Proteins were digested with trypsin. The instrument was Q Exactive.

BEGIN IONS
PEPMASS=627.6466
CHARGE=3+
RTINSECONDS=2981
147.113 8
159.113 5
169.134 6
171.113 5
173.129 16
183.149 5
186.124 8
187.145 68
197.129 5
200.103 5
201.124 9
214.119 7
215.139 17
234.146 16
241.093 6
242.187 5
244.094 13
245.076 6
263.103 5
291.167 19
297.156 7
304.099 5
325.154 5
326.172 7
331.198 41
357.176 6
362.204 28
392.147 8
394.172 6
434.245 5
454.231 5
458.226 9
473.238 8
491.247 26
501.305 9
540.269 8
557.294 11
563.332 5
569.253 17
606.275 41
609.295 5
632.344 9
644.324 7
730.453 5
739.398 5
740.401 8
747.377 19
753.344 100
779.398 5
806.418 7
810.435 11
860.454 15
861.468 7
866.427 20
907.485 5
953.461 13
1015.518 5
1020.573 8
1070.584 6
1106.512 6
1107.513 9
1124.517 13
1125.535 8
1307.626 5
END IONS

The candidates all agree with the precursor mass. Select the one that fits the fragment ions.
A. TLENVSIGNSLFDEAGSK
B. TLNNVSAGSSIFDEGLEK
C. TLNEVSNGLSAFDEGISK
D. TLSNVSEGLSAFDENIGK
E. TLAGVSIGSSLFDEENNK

Option A: TLENVSIGNSLFDEAGSK. Matches among the b and y ions: 15 for A, 2 for B, 9 for C, 3 for D and 2 for E.

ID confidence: 99%
Assignments: 753.34 (y7); 187.15 (a2); 606.28 (y6); 362.20 (y4); 491.25 (y5); 866.43 (y8); 291.17 (y3); 215.14 (b2); 173.13 (int. SI-CO); 234.15 (y2); 953.46 (y9); 1124.52 (y11); 244.09 (int. EN); 557.29 (b5); 201.12 (int. SI); 458.23 (b4); 1107.51 (y11-H2O iso1); 147.11 (y1); 540.27 (b5-NH3); 473.24 (y5-H2O); 186.12 (int. NV-CO); 392.15 (int. FDE); 644.32 (b6); 326.17 (b3-H2O); 214.12 (int. NV); 1106.51 (y11-H2O); 245.08 (int. DE); 357.18 (int. LEN); 739.40 (b7-H2O); 1307.63 (y13-NH3); 263.10 (int. FD); 1015.52 (b10); 171.11 (int. IG); 197.13 (b2-H2O)